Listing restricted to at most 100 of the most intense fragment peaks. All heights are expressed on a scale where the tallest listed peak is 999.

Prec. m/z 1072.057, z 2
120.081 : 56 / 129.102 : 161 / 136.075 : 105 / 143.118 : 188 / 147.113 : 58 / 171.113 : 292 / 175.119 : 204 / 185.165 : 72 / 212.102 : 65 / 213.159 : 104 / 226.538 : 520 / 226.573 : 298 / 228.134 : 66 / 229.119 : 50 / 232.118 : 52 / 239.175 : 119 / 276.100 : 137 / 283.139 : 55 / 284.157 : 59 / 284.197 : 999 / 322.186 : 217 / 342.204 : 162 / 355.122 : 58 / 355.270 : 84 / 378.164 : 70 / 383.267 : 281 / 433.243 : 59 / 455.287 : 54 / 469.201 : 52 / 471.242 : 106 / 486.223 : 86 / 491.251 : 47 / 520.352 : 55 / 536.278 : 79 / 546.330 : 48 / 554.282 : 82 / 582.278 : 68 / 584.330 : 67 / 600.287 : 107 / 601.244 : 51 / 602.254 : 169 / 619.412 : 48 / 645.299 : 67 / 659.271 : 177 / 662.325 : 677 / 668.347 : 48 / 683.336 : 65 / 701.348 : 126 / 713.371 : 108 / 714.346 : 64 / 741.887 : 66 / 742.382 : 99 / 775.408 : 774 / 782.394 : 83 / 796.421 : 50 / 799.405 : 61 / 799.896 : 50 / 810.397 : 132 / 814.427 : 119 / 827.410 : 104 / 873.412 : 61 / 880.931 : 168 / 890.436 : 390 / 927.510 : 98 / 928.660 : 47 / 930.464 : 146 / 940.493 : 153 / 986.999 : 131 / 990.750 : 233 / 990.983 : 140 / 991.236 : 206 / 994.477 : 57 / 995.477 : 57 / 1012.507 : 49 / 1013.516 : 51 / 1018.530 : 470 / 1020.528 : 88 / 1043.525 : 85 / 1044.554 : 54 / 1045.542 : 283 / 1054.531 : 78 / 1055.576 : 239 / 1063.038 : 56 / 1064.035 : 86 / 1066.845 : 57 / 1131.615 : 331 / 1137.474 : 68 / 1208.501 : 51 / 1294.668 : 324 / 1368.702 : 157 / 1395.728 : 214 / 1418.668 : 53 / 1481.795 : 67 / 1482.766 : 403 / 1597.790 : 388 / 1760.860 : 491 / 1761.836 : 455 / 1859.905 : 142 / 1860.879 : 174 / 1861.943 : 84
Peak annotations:
y1: 175.12
y2: 322.19
y5: 662.33
y6: 775.41
y7: 890.44
y8: 1018.53
y9: 1131.62
y10: 1294.67
y11: 1395.73
y12: 1482.77
y12(2+): 741.89
y13: 1597.79
y13(2+): 799.41
y14: 1760.86
y14(2+): 880.93
y15: 1859.91
y15(2+): 930.46
y16(2+): 987.00
b2: 171.11
b3: 284.20
b4: 383.27
b5: 546.33
b9: 1012.51
b12: 1368.70
b13: 1481.80
y5-NH3: 645.30
y7-NH3: 873.41
b9-H2O: 994.48
a2: 143.12
a4: 355.27
precursor-H2O(2+): 1063.04
IV-CO internal: 185.17
PN internal: 212.10
IV internal: 213.16
DI internal: 229.12
VYD internal: 378.16
IVYD internal: 491.25
imm(F): 120.08
imm(Y): 136.08
y12(2+) M+1: 742.38
b9-H2O M+1: 995.48
b9 M+1: 1013.52
Best candidate: GIIVYDSTYIKDIPNEFR
Chance of being right: 99%
Modified residues: none | Calculated mass: 2142.0997 Da | Backbone bonds with an ion: 14 of 17 | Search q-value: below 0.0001 | Organism: Fervidobacterium pennivorans | Neutral mass: 2142.099 Da | Specificity: one end was not made by the enzyme | Residues the ladder does not order: G1-I2, P14-E16

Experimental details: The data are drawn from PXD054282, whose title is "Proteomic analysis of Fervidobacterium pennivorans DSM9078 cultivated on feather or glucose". Source organism: Fervidobacterium pennivorans DSM 9078. Experimental condition: strain: DSM 9078; genome: CP003260. Protein cleavage by trypsin. Instrument for these spectra: Orbitrap Exploris 480.